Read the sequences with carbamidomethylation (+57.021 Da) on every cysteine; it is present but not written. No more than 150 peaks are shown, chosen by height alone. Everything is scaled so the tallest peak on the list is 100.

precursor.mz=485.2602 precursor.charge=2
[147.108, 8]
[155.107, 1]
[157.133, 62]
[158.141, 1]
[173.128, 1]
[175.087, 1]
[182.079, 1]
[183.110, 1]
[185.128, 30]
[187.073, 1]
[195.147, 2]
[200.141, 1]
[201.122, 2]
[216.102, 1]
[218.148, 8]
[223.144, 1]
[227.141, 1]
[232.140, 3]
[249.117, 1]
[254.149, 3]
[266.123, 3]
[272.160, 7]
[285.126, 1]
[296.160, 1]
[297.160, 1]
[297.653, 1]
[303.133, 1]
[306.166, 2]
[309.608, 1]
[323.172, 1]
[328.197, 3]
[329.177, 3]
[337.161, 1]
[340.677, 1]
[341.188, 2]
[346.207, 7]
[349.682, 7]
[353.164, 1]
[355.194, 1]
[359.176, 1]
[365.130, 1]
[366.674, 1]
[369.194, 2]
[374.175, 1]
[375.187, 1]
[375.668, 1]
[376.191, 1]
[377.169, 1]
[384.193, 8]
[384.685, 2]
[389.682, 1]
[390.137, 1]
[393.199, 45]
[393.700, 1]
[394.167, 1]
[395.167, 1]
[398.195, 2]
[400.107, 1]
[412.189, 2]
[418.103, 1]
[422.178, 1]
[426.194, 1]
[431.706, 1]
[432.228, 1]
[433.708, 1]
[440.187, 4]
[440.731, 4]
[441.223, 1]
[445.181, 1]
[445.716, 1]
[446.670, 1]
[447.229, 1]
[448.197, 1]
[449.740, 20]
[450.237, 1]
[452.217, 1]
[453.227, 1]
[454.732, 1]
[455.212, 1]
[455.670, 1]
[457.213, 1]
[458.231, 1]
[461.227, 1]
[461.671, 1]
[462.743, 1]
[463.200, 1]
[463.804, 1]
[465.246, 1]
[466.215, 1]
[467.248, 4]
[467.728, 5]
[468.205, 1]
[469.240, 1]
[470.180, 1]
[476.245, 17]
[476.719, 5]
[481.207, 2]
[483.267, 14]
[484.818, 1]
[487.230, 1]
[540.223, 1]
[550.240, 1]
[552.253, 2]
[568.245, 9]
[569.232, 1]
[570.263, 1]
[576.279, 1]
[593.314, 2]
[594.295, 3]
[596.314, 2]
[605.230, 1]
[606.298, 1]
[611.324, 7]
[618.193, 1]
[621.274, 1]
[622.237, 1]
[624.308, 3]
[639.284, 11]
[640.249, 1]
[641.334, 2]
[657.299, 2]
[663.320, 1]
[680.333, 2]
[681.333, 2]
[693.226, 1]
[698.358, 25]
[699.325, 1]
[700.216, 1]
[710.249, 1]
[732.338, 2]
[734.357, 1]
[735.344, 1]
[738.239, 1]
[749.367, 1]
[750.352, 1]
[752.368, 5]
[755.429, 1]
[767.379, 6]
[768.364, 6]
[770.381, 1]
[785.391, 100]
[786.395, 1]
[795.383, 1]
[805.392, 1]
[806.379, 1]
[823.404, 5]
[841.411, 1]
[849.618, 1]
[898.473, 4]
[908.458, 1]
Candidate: ALSSQHQAK (prob. 99%)
Modifications: none; Theoretical neutral mass: 968.5039 Da; Precursor error: +2.0 ppm; Bonds covered: 8 of 8; Source protein: Chaperonin protein BiP (TGME49_311720, A0A125YJG5); Neutral mass: 968.506 Da; Order taken from the database: none
Fragment matches: y(7) at 785.39, a(2) at 157.13, y(7)++ at 393.20, b(2) at 185.13, y(6) at 698.36, y(8)++ at 449.74, y(4) at 483.27, y(2) at 218.15, y(7)-H2O++ at 384.19, y(6)++ at 349.68, y(5) at 611.32, b(3) at 272.16, y(3) at 346.21, y(7)-NH3 at 768.36, y(7)-H2O at 767.38, b(7) at 752.37, b(8) at 823.40, y(8)-H2O++ at 440.73, y(8) at 898.47, int SSQH at 440.19, int QH at 266.12, y(5)-NH3 at 594.30, b(6) at 624.31, y(3)-NH3 at 329.18, y(3)-H2O at 328.20, b(3)-H2O at 254.15, y(2)-NH3 at 201.12, a(6) at 596.31, y(7)-NH3++ at 384.69, y(5)++ at 306.17, y(6)-H2O++ at 340.68, y(8)-NH3++ at 441.22, b(7)-H2O at 734.36, b(8)-H2O at 805.39, y(5)-NH3++ at 297.65, y(7) isotope at 786.40, b(6)-H2O at 606.30, b(5)-H2O at 469.24, int HQA at 337.16, y(8)++ isotope at 450.24, y(7)++ isotope at 393.70, b(7)-NH3 at 735.34, b(8)-NH3 at 806.38

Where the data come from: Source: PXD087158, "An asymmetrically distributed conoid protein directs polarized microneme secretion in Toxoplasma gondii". The sample originates from Toxoplasma gondii ME49. Proximity-labelling proteomics in Toxoplasma gondii to map protein neighbourhoods of the inner conoid. CF5-TurboID samples were compared with cytosolic TurboID controls, and N- and C-terminal ICAT TurboID fusions were compared with matching controls, with two to three biological replicates each. Conditions of this sample: extract: streptavidin enrichment of biotinylated proteins, in-gel tryptic digest. The proteins underwent trypsin digestion.